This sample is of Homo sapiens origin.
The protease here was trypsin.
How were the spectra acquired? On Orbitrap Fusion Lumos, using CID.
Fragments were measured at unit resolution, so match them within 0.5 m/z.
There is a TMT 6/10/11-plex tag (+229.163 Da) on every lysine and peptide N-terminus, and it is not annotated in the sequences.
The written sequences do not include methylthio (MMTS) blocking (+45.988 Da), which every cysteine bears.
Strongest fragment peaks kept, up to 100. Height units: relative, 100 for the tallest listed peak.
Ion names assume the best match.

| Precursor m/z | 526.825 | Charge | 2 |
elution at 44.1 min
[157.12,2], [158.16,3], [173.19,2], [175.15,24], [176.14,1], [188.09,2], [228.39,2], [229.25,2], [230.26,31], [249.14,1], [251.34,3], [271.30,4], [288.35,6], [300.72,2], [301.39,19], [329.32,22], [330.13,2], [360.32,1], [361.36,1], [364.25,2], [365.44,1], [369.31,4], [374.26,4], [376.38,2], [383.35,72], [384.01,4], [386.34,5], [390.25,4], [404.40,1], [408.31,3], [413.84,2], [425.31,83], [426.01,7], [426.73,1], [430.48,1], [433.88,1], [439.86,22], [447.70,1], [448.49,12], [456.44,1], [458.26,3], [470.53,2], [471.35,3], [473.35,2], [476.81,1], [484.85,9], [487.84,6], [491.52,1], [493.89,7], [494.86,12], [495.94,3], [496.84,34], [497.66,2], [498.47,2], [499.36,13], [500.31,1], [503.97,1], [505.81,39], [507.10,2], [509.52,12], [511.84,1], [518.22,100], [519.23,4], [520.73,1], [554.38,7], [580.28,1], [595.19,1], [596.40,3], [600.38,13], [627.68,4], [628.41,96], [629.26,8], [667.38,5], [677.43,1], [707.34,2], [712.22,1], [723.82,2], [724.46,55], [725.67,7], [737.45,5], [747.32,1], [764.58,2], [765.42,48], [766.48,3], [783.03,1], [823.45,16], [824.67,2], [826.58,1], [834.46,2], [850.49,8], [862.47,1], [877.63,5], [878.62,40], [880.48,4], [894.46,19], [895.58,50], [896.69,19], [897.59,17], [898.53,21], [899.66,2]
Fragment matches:
175.15	y1
288.35	y2
425.31	y3
554.38	y4
667.38	y5
724.46	y6
329.32	b1
386.34	b2
499.36	b3
628.41	b4
765.42	b5
383.35	b5^2
878.62	b6
439.86	b6^2
158.16	y1-NH3
271.30	y2-NH3
408.31	y3-NH3
707.34	y6-NH3
301.39	a1
471.35	a3
600.38	a4
737.45	a5
518.22	prec-H2O^2
500.31	b3 M+1
629.26	b4 M+1
766.48	b5 M+1
What it could be:
* VGLEHLR (prob. 99%)
Formula: C44[13C]4H82N13[15N]O12
Theoretical neutral mass: 1051.6341 Da
Matched intensity: 60%
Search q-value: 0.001
Protein: Collagen alpha-3(VI) chain (COL6A3, P12111)
Residues: 1721-1727
Protein's organism: Homo sapiens
Observed mass: 1051.635 Da
Order taken from the database: none